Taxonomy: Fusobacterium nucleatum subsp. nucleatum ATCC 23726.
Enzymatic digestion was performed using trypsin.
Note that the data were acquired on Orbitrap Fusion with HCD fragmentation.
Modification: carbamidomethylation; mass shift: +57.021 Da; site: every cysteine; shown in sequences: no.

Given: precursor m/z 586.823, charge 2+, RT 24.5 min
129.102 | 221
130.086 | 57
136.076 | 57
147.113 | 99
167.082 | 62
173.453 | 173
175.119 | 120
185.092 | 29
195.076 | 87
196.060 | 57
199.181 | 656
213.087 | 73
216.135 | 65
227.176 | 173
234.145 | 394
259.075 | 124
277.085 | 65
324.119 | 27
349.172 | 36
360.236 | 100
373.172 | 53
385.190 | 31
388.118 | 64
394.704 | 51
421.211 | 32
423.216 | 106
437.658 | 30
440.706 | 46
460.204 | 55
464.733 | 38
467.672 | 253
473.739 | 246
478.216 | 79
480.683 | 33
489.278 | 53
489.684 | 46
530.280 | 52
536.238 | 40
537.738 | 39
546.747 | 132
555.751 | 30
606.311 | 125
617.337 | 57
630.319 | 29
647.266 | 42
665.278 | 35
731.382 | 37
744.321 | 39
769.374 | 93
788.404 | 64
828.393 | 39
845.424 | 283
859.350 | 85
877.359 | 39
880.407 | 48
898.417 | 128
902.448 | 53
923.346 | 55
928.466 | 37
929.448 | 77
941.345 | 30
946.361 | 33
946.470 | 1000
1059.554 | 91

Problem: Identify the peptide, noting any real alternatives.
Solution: IITGGNQEGKR (near certain, 99%)

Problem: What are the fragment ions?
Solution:
175.119: y1
199.181: a2
227.176: b2
360.236: y3
394.704: y7++
423.216: y8++
464.733: y9-H2O++
473.739: y9++
489.278: y4
530.280: y10++
617.337: y5
731.382: y6
788.404: y7
828.393: y8-NH3
845.424: y8
928.466: y9-H2O
929.448: y9-NH3
946.470: y9
1059.554: y10
Likely interfering peptide: EM[+15.9949]EYKEDSK (2+, m/z 587.75): y1 147.113, y2 234.145, b2 277.085, y3 349.172, y4 478.216, y5 606.311, y6 769.374, y7 898.417